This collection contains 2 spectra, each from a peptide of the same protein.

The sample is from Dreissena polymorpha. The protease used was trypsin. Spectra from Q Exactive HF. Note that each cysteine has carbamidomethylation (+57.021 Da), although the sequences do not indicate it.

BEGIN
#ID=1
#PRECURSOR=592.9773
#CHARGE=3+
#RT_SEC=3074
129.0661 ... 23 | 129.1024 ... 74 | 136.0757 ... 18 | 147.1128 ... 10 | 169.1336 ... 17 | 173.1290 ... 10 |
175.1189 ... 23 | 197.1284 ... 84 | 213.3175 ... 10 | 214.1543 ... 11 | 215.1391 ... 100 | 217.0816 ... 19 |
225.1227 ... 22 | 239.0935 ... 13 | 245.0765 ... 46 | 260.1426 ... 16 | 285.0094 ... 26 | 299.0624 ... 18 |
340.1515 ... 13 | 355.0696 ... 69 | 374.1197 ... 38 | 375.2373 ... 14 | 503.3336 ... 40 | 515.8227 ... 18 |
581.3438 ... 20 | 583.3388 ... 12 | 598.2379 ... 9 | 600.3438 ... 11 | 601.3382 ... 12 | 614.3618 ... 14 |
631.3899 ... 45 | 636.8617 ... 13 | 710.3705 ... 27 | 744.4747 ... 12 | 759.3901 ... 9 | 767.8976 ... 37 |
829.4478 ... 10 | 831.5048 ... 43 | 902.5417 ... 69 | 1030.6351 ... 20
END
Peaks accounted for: 147.1128 y1, 503.3336 y4, 631.3899 y5, 744.4747 y6, 831.5048 y7, 902.5417 y8, 1030.6351 y9, 515.8227 y9^2, 581.3438 y10^2, 767.8976 y13^2, 129.1024 y1-H2O, 614.3618 y5-NH3, 636.8617 y11-H2O^2, 759.3901 y13-NH3^2, 225.1227 b2-H2O, 340.1515 b3-H2O, 598.2379 b5-H2O, 215.1391 a2, 217.0816 internal DE-CO, 245.0765 internal DE, 260.1426 internal MK, 374.1197 internal DEE
Interpretation: EIDEEMKASLQSLRK
ID confidence: 0.99

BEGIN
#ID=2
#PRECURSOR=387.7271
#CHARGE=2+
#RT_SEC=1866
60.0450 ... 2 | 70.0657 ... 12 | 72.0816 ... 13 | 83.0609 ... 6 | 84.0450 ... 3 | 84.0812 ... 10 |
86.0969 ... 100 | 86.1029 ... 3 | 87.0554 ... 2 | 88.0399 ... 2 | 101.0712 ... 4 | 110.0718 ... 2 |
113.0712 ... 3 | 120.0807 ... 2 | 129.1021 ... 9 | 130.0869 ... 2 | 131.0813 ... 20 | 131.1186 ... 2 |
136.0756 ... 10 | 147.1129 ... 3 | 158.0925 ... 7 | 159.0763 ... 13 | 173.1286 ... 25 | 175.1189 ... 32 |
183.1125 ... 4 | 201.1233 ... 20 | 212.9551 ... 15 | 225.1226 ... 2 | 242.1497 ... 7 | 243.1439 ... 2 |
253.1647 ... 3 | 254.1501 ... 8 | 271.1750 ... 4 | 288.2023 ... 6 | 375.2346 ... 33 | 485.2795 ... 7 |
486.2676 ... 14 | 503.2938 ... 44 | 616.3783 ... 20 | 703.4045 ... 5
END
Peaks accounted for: 175.1189 y1, 288.2023 y2, 375.2346 y3, 503.2938 y4, 616.3783 y5, 703.4045 y6, 159.0763 b2, 158.0925 y1-NH3, 271.1750 y2-NH3, 485.2795 y4-H2O, 486.2676 y4-NH3, 243.1439 y4-H2O^2, 254.1501 b3-H2O, 131.0813 a2, 173.1286 internal SL-CO, 183.1125 internal SL-H2O, 201.1233 internal SL, 242.1497 internal LQ, 60.0450 imm(S), 84.0450 imm(Q-NH3), 86.0969 imm(L/I), 101.0712 imm(Q)
Interpretation: ASLQSLR
ID confidence: 0.99

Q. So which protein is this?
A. C1q domain-containing protein (DPMN_192709, A0A9D4BFD0).

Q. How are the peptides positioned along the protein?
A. EIDEEMKASLQSLRK (88-102), ASLQSLR (95-101).

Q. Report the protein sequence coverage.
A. The coverage comes to 15 of 285 residues, or 5%.